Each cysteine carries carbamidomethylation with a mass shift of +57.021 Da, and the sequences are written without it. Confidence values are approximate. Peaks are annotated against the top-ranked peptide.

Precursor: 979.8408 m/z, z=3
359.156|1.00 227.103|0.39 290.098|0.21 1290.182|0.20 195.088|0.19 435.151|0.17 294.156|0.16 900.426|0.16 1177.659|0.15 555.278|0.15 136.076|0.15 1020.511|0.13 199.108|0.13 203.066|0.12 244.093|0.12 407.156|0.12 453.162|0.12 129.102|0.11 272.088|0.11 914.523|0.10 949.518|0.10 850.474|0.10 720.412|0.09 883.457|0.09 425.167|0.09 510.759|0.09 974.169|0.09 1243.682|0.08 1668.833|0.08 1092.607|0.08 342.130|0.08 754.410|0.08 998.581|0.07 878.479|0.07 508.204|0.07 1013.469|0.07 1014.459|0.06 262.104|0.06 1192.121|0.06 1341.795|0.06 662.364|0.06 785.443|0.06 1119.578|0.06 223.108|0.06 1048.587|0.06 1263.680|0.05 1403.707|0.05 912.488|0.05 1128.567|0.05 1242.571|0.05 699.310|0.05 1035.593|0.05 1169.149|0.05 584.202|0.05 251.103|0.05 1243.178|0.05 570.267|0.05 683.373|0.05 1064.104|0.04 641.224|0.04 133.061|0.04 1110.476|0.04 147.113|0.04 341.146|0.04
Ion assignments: y1 +N = 133.061 | y2 +E = 262.104 | y3 +P = 359.156 | y5 +PV = 555.278 | y6 +K = 683.373 | y7 +A = 754.410 | y8 +E = 883.457 | y9 +H = 1020.511 | y9^2 = 510.759 | y10 +V = 1119.578 | y15^2 = 850.474 | y16^2 +K = 914.523 | y19^2 +DQI = 1092.607 | y21^2 +GL = 1177.659 | y22^2 +M = 1243.178 | y24^3 +SY = 912.488 | b2 +SD = 203.066 | b3 +S = 290.098 | b4 +Y = 453.162 | b5 +M = 584.202 | b6 +G = 641.224 | b10 = 1110.476 | b21^2 = 1192.121 | b23^2 +PV = 1290.182 | y2-H2O = 244.093 | y3-H2O = 341.146 | y3-NH3 = 342.130 | y21-NH3^2 = 1169.149 | b3-H2O = 272.088 | b4-H2O = 435.151 | a4 = 425.167 | prec-NH3^3 = 974.169 | int. PE-CO = 199.108 | int. SY-CO = 223.108 | int. PE = 227.103 | int. SY = 251.103 | Imm-Y = 136.076 | y22^2+i = 1243.682
Sequences that fit:
* SDSYMGLDQIKPLKLEVHEAKPVPEN - 0.99
Mods: none; Elemental formula: C130H209N33O42S; Cleavages seen: 17 of 25; Protein match: Translocation protein SEC63 homolog (SEC63, Q9UGP8); Neutral mass: 2936.501 Da; Order not shown by the fragments: S1-D2, D8-I10, P12-E16, P22-V23

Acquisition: The origin of the sample is Homo sapiens. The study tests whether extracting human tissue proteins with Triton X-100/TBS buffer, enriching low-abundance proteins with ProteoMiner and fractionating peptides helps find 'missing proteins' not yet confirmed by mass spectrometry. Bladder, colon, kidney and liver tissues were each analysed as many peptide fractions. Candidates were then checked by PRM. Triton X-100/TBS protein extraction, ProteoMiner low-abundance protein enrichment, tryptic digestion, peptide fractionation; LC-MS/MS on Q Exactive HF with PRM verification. Sample conditions: material: bladder tissue; method: LC-MS/MS, Q Exactive HF. Precursors were fragmented using HCD.